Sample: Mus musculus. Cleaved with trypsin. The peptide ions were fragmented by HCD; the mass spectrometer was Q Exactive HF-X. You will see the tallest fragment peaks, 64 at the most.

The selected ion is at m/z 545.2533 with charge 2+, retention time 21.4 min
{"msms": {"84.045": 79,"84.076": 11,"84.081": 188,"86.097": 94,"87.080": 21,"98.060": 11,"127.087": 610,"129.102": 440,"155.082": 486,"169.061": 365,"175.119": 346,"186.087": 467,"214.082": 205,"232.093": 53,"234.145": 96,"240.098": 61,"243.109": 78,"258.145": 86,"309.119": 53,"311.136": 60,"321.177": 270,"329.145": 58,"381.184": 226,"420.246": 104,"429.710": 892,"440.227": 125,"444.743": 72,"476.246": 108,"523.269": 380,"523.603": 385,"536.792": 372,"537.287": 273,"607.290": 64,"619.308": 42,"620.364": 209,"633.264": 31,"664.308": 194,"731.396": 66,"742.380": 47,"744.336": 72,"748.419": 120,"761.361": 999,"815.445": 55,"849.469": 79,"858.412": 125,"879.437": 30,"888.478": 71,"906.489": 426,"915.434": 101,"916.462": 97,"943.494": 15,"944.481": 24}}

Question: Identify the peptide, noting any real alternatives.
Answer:
- SSGPPGMSNQK (99%)

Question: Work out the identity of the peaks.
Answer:
Imm-Q-NH3: 84.05
Imm-K-NH3: 84.08
y1-H2O: 129.10
b3-H2O: 214.08
b3: 232.09
y2-NH3: 258.15
b4-H2O: 311.14
b4: 329.15
y7^2: 381.18
y8^2: 429.71
y4: 476.25
y5: 607.29
y6: 664.31
y7-NH3: 744.34
y7: 761.36
y8: 858.41
y9: 915.43